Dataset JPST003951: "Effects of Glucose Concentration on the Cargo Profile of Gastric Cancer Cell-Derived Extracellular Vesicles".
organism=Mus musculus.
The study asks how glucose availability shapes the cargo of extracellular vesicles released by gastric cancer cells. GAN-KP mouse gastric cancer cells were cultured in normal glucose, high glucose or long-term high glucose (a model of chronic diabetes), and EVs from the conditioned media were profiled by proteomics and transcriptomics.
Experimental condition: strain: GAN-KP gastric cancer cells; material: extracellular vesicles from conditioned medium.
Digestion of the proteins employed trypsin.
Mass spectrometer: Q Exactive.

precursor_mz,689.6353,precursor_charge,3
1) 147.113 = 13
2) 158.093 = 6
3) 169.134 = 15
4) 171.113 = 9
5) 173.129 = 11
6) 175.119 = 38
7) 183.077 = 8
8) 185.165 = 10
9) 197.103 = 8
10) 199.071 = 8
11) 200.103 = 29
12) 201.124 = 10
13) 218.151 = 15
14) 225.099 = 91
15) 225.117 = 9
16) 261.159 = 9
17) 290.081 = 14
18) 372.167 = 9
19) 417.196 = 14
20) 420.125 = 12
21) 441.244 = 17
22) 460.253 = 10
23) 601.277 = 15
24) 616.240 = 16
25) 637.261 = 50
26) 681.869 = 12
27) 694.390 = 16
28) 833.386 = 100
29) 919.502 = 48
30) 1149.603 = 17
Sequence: AQAGLC(+57.02)VC(+57.02)ASSEPVC(+57.02)GSDAK
Match probability: 0.90
Modifications: carbamidomethylation on C6, carbamidomethylation on C8 and carbamidomethylation on C15; Molecular formula: C81H135N25O32S3; Precursor error: -1.3 ppm; Intensity explained: 46%; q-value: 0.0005; Protein: Serine protease HTRA1 (Htra1, Q9R118); Location: 105-124; Protein's organism: Mus musculus; Precursor neutral mass: 2065.884 Da
Peak labels: [(147.113, "y1"), (171.113, "int. GL"), (183.077, "b2-17"), (200.103, "b2"), (201.124, "y2-17"), (218.151, "y2"), (417.196, "y8^2+"), (441.244, "b5"), (601.277, "b6"), (616.240, "int. PVC(+57.02)GSD"), (637.261, "y6"), (833.386, "y8")]